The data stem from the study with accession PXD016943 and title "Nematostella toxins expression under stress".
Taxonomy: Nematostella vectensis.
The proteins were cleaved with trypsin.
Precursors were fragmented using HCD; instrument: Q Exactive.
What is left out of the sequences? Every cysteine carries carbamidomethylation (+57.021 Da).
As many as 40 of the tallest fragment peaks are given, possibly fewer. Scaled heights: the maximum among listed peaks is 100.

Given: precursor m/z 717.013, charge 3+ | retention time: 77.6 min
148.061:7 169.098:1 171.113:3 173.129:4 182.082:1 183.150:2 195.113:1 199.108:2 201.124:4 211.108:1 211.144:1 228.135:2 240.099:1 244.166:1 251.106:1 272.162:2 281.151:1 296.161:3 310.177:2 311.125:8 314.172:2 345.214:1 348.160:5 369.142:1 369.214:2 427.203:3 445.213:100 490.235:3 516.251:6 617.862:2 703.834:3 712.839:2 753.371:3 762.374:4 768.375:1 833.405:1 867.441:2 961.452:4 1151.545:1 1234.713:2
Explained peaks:
* 768.38 = y12^2
* 961.45 = y15^2
* 228.14 = b2
* 211.11 = b2-NH3
Rank 1: VQEQEAETQRLQEEFER (60%) / none of these (40%)